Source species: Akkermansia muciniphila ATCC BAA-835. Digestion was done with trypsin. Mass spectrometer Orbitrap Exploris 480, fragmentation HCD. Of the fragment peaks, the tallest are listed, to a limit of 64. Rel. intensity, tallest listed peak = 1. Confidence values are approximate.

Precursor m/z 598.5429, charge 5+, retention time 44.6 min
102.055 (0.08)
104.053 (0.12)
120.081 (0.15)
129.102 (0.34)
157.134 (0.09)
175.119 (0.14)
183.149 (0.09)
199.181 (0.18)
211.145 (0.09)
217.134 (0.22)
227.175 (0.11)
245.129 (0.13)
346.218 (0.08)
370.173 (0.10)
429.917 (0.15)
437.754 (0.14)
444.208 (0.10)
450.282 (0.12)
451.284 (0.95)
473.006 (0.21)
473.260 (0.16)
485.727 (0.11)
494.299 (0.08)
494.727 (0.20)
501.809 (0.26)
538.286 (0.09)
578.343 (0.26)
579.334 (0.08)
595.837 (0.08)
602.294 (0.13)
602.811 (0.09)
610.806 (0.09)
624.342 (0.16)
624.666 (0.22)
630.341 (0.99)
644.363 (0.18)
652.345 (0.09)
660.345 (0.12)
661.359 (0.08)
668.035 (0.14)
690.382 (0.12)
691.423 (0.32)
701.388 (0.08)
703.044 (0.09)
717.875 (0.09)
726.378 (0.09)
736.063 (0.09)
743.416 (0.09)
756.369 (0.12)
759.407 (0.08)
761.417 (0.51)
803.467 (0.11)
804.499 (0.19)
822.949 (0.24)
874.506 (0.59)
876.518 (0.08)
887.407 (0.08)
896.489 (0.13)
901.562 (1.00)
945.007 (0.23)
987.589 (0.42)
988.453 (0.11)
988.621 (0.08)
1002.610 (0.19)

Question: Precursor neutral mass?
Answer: 2987.678 Da; that is (m/z − 1.00728) times 5.

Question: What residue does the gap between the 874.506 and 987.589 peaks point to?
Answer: The gap is 113.083, which matches leucine or isoleucine (L/I), residue mass 113.084.

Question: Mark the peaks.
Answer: y1 175.119, y3 450.282, y4 578.343, y5 691.423, y5(2+) 346.218, y6 804.499, y7 901.562, y7(2+) 451.284, y8 1002.610, y8(2+) 501.809, y10(2+) 595.837, y11(2+) 644.363, y11(3+) 429.917, y12(2+) 701.388, y14(2+) 822.949, y15(2+) 896.489, y16(2+) 945.007, y16(3+) 630.341, y17(3+) 668.035, y19(3+) 743.416, b7 761.417, b8 874.506, b8(2+) 437.754, b9 987.589, b9(2+) 494.299, y3-NH3(2+) 217.134, a2 157.134, internal LP-CO 183.149, internal LL-CO 199.181, internal LP 211.145, internal LL 227.175, internal PF 245.129, internal PFKDN 602.294, imm(E) 102.055, imm(M) 104.053, imm(F) 120.081

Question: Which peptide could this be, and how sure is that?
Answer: ALKAFTELLLPFKDNPGMTPLLQFKR
Probability: 99%

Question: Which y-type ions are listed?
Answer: y1, y3, y4, y5, y6, y7, y8, y10, y11, y12, y14, y15, y16, y17 and y19.

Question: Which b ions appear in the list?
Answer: b7, b8 and b9.

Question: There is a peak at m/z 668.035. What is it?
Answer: m/z 668.035 = y17(3+); the last 17 residues (LPFKDNPGMTPLLQFKR), charge 3+.